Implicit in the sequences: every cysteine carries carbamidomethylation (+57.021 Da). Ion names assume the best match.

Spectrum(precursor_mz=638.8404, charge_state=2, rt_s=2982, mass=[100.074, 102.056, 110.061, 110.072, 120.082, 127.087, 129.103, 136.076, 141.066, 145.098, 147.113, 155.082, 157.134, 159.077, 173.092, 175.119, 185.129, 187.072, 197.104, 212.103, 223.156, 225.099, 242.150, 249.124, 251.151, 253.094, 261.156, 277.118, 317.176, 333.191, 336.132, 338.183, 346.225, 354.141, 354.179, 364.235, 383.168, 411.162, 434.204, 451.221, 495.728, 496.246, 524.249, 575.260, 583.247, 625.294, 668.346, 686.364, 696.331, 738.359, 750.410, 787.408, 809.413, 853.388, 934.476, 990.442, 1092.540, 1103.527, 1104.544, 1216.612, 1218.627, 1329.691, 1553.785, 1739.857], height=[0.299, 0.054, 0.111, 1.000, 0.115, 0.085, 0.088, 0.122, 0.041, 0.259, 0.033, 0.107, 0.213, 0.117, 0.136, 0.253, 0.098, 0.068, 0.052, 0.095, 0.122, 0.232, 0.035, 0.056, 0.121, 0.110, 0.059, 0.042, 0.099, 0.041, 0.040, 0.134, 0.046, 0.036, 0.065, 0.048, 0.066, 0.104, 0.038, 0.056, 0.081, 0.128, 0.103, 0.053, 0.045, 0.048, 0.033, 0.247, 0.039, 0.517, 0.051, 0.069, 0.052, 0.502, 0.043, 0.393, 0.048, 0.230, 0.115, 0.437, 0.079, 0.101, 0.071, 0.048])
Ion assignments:
- 120.082: F immonium
- 129.103: y(1)-H2O+
- 147.113: y(1)+
- 157.134: a(2)+
- 185.129: b(2)+
- 242.150: b(3)+
- 333.191: y(2)+
- 686.364: y(6)+
- 787.408: y(7)+
- 934.476: y(8)+
- 1092.540: y(10)+
Assignment: ALGTFTPGAQWK - strong, 90%
Elemental formula: C60H89N15O16 | Calculated monoisotopic mass: 1275.6612 Da | Precursor error: +4.0 ppm | Explained intensity: 12% | Backbone bonds with an ion: 7 of 11 | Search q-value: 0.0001 | From protein: DUF3798 domain-containing protein (FUT82_04205, A0A0B7GZD5) | Precursor neutral mass: 1275.666 Da
Probably mixed in: ATGESHILLHDTWFER (3+), giving b(2)+ 173.092, y(1)+ 175.119, b(6)+ 583.247, b(7)+ 696.331, y(5)+ 738.359, b(8)+ 809.413, y(6)+ 853.388, y(7)+ 990.442, y(8)+ 1103.527, y(9)+ 1216.612, y(10)+ 1329.691, y(12)+ 1553.785, y(14)+ 1739.857

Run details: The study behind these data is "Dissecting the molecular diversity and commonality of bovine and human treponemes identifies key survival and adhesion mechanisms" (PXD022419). Conditions of this sample: material: cell pellet. Proteolysis was carried out with trypsin. Instrument used: Q Exactive.